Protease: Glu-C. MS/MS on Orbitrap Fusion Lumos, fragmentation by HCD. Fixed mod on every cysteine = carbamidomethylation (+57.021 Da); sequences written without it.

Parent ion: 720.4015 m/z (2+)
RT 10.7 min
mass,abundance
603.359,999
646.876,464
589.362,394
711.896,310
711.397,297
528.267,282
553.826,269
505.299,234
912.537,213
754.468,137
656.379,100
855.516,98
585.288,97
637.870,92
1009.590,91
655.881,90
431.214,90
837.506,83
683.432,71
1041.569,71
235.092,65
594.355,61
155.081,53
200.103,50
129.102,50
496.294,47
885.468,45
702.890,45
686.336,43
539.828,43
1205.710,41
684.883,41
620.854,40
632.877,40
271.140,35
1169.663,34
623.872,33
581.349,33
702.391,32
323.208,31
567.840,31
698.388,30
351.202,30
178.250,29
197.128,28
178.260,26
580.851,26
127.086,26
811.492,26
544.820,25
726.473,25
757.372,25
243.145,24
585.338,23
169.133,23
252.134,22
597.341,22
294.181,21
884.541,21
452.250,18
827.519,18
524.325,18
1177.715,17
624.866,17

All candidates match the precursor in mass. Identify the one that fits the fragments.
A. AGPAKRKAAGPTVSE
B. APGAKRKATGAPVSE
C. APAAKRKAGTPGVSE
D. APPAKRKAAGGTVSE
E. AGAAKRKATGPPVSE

Choice E, AGAAKRKATGPPVSE.

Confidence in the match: 0.99
Labelled peaks: {"603.359": "b(13)(2+)", "646.876": "b(14)(2+)", "711.896": "parent-NH3(2+)", "711.397": "parent-H2O(2+)", "528.267": "y(5)", "553.826": "b(12)(2+)", "505.299": "b(11)(2+)", "912.537": "b(10)", "754.468": "b(8)", "656.379": "y(13)(2+)", "855.516": "b(9)", "585.288": "y(6)", "637.870": "b(14)-H2O(2+)", "1009.590": "b(11)", "431.214": "y(4)", "837.506": "b(9)-H2O", "683.432": "b(7)", "1041.569": "y(10)", "235.092": "y(2)", "594.355": "b(13)-H2O(2+)", "155.081": "int. GP", "200.103": "b(3)", "496.294": "b(11)-H2O(2+)", "885.468": "y(9)", "686.336": "y(7)", "1205.710": "b(13)", "684.883": "y(14)(2+)", "620.854": "y(12)(2+)", "271.140": "b(4)", "1169.663": "y(11)", "351.202": "int. GPPV", "197.128": "int. PV", "127.086": "int. GP-CO", "544.820": "b(12)-H2O(2+)", "726.473": "a(8)", "757.372": "y(8)", "243.145": "a(4)", "585.338": "y(11)(2+)", "169.133": "int. PV-CO", "252.134": "int. GPP", "294.181": "int. PPV", "884.541": "a(10)", "827.519": "a(9)", "1177.715": "a(13)"}